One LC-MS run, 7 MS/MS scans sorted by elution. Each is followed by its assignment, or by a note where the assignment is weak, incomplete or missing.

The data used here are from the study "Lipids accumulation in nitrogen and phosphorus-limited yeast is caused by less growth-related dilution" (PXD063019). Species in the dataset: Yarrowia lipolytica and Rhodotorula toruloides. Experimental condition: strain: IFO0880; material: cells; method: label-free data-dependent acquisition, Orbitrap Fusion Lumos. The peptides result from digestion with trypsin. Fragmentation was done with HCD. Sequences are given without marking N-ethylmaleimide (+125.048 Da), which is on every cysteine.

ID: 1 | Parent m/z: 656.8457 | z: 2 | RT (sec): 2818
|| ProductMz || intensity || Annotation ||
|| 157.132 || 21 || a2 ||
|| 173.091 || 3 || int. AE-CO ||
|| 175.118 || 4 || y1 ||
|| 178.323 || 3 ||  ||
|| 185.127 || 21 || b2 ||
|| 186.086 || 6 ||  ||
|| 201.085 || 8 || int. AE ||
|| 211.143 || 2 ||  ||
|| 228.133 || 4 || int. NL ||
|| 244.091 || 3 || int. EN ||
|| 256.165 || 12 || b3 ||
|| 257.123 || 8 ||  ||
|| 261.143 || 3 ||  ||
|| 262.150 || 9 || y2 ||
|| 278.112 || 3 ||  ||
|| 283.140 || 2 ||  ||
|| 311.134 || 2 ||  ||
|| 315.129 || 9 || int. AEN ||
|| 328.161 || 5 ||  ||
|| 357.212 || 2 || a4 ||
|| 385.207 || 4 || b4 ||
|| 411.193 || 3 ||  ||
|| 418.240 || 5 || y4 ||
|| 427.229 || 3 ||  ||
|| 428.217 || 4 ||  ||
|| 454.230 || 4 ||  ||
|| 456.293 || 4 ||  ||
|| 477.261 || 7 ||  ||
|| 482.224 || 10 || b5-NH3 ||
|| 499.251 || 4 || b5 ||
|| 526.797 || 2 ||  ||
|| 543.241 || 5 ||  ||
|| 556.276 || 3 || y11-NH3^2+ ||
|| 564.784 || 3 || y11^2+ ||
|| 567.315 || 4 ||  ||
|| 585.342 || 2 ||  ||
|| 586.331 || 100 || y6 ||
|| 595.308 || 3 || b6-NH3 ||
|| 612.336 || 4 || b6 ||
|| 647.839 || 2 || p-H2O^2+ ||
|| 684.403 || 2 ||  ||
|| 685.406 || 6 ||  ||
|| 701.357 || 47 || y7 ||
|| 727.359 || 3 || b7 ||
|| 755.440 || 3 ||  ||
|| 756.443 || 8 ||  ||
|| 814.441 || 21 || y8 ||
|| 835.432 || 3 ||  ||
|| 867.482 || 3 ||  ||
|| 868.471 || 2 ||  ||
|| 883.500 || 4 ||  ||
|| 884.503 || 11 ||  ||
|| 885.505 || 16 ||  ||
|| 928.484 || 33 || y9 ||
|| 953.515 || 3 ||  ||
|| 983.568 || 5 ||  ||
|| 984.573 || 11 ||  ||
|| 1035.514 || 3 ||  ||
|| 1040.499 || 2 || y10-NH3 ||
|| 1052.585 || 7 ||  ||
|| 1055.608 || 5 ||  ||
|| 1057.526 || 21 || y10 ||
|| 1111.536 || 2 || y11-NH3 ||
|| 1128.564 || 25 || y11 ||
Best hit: ALAENLDPAGVSR
Match confidence: secure
Theoretical neutral mass: 1311.6783 Da

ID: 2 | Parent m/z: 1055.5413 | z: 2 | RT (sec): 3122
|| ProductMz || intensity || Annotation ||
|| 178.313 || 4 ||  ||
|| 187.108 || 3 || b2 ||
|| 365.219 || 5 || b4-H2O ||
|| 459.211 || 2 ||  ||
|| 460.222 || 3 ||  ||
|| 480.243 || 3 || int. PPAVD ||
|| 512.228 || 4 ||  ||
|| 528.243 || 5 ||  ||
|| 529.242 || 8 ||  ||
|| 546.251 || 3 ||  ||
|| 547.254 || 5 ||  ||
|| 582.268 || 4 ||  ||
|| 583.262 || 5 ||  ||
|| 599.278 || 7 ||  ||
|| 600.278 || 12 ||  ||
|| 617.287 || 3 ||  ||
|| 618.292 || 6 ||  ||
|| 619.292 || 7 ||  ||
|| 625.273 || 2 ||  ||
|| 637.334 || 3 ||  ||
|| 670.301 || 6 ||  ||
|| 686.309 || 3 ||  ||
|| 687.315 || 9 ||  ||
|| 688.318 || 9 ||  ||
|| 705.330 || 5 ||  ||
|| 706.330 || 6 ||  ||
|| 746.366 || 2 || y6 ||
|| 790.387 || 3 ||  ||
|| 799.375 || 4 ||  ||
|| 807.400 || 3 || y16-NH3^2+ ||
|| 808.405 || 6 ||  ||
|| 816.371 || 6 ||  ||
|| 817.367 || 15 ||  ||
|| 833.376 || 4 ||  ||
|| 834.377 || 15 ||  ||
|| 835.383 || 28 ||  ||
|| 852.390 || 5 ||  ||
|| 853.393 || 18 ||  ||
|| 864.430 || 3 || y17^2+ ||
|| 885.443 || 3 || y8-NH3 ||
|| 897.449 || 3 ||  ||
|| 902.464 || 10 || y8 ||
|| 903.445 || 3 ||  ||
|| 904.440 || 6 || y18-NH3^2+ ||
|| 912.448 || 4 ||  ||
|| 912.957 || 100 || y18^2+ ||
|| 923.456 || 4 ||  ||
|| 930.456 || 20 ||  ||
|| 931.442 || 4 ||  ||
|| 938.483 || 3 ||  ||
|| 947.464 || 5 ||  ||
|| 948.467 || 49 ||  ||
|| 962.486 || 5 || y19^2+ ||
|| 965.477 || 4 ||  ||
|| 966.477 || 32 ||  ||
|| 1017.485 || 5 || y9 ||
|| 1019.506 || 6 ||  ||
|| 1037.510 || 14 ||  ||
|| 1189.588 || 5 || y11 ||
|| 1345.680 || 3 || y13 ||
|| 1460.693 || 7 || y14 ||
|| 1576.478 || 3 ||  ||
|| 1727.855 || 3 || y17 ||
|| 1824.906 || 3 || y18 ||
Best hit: SVVPPAVDGVTAN[Deamidated]GVSQQQQK
Match confidence: probable
Theoretical neutral mass: 2109.0702 Da

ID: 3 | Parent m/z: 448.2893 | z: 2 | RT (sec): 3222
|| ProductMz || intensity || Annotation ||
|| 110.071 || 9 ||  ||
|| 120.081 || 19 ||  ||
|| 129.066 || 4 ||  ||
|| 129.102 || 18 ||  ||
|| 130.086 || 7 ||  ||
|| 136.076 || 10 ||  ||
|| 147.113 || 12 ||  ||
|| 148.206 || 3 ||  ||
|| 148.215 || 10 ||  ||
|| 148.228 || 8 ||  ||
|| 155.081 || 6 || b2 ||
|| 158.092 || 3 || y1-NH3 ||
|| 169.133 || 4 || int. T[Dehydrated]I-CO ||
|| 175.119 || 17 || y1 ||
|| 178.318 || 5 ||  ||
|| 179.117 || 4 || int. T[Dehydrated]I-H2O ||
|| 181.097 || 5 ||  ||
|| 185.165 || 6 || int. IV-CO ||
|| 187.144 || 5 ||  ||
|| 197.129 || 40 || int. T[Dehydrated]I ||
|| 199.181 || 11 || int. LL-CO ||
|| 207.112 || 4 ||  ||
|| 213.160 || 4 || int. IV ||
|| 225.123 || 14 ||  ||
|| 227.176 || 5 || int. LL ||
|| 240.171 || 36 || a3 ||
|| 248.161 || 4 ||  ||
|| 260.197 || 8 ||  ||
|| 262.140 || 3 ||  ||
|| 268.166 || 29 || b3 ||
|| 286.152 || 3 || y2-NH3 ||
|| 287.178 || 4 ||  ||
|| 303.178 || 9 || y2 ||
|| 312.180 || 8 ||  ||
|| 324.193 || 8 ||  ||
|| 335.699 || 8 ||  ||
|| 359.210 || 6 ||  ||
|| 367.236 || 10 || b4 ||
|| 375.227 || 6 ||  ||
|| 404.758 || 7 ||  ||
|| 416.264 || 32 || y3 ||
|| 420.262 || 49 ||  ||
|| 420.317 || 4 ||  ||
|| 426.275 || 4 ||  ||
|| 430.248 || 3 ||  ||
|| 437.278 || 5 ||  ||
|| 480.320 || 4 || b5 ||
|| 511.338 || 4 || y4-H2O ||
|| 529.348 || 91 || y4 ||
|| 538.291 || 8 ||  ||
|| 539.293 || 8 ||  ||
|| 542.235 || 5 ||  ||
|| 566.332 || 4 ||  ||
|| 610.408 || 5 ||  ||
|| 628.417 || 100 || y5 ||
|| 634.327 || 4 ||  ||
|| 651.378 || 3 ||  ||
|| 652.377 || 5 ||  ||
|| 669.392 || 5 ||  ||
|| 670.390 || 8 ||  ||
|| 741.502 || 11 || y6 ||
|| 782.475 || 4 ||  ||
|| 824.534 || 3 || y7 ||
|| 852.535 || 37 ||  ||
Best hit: AT[Dehydrated]IVLLQR
Match confidence: probable
Theoretical neutral mass: 894.5651 Da

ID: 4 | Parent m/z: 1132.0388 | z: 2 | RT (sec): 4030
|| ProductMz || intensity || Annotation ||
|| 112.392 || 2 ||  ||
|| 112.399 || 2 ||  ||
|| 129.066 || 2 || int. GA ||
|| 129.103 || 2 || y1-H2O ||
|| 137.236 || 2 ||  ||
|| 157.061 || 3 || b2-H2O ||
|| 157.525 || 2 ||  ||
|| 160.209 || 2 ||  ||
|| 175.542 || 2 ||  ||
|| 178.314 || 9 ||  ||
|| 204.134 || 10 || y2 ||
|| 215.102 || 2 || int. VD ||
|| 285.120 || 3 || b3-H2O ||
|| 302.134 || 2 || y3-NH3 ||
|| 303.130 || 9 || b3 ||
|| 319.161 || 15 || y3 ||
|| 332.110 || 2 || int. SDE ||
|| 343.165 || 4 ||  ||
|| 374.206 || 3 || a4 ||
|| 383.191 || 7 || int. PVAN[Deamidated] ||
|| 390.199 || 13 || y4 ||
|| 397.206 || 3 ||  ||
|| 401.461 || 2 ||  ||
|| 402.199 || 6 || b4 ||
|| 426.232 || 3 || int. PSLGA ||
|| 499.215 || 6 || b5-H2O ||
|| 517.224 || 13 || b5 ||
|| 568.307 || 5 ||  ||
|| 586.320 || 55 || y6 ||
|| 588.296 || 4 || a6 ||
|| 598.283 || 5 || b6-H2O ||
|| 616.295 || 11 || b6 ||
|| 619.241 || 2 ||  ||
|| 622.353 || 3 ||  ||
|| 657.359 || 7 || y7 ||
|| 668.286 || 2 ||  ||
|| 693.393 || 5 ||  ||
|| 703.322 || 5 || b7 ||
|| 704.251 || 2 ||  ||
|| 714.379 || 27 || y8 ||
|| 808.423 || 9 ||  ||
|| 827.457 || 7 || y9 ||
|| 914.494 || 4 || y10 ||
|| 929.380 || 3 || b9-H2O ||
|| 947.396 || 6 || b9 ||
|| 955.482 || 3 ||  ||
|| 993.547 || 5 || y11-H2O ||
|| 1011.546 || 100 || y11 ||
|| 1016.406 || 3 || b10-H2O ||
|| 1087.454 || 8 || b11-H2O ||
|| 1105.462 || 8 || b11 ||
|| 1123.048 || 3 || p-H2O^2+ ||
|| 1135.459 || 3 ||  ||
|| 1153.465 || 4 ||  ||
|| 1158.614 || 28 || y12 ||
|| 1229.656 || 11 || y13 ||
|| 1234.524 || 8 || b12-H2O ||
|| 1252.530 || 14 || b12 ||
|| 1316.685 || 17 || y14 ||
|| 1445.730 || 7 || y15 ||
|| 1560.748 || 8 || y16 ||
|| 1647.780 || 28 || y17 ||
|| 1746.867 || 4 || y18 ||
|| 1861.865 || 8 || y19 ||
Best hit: SSQVDVSDESAFPSLGAPVAN[Deamidated]GK
Match confidence: secure
Theoretical neutral mass: 2262.0652 Da

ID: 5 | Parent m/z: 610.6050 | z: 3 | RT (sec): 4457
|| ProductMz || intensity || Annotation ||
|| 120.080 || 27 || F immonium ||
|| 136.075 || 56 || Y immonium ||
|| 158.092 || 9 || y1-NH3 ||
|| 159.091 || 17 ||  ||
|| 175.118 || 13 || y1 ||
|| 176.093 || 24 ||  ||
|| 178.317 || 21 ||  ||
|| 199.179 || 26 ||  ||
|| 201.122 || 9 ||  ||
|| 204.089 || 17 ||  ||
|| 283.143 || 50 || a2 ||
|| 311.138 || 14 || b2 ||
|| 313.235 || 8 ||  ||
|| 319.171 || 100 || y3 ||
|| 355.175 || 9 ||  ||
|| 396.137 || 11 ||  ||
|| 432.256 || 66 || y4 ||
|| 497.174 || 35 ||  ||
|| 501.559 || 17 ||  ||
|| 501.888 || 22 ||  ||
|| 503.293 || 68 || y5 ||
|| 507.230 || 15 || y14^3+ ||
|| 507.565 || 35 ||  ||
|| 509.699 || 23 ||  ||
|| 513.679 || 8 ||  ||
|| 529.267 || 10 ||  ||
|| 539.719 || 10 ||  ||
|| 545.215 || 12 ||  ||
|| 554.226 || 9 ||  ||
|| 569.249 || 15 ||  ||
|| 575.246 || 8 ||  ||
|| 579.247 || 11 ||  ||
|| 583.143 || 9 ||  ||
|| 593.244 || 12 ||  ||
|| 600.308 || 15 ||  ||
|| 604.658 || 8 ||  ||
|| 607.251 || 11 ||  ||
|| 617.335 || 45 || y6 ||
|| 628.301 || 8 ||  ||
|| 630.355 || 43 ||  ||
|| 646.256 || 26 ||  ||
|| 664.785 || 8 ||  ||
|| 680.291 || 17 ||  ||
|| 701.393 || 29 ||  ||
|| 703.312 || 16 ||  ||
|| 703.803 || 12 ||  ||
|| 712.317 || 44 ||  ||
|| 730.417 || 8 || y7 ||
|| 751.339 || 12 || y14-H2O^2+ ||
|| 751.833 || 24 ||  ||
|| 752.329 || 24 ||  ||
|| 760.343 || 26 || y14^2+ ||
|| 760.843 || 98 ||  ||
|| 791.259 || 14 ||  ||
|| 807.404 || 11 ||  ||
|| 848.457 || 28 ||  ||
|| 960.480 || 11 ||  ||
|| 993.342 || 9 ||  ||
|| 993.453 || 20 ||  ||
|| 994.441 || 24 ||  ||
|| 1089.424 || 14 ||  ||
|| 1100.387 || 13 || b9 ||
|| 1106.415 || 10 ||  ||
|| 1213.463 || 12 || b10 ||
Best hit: YFPPIAQDDLNALGSR + an iron(III) ion in place of three protons (+52.911 Da) (site open)
Match confidence: uncertain

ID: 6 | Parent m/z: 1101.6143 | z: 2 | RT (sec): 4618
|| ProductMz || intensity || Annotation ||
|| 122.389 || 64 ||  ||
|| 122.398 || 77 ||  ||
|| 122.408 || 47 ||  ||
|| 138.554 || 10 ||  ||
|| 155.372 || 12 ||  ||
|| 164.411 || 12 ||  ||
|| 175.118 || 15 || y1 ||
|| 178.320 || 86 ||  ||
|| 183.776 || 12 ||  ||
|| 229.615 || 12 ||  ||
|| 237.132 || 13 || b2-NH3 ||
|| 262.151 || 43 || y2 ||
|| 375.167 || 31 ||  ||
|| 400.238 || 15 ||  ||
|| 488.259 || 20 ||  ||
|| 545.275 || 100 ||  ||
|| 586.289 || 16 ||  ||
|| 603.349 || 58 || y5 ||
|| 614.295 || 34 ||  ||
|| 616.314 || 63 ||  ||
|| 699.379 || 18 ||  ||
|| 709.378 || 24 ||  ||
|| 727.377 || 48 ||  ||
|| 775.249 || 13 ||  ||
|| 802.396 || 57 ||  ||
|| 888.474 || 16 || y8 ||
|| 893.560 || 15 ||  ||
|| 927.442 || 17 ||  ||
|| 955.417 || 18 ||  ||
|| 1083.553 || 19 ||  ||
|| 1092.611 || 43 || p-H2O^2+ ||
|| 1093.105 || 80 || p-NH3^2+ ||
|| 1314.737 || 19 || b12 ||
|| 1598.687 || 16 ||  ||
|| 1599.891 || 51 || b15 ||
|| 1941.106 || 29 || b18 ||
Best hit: PRIPALAIQQPEGLDVLESR
Match confidence: uncertain

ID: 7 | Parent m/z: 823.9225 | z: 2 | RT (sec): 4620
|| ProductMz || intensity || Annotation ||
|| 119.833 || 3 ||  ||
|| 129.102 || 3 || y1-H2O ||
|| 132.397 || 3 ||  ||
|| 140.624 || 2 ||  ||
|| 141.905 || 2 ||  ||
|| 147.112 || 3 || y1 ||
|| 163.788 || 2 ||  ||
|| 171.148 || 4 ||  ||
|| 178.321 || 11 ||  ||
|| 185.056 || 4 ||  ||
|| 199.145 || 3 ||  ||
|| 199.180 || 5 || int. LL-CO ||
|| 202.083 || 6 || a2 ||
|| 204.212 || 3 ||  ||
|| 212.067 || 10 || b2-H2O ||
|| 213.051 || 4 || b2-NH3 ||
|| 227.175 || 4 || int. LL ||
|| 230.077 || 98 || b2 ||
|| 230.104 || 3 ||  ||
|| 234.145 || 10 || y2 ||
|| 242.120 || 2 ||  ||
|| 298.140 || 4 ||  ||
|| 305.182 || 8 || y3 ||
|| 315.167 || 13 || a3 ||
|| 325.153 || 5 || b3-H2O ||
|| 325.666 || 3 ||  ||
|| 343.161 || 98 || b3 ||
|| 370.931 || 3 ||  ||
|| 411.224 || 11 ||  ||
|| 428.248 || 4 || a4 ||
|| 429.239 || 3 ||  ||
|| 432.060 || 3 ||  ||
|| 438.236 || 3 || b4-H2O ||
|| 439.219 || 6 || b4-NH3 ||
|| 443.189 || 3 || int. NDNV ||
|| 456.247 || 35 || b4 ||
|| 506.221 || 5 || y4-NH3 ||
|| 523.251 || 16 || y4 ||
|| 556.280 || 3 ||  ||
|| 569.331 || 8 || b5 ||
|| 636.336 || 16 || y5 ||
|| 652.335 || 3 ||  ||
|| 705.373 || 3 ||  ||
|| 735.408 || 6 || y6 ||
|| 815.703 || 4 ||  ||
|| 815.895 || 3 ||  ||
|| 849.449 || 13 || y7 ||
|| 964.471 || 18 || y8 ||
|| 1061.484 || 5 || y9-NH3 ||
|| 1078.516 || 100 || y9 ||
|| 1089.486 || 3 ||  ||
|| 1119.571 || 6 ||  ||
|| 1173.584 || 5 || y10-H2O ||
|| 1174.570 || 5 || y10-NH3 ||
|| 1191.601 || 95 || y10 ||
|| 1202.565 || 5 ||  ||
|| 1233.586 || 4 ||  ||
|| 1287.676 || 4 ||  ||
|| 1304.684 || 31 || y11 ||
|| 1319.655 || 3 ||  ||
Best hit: DNLLINDNVLW[Dioxidation]ASK
Match confidence: probable
Theoretical neutral mass: 1645.8312 Da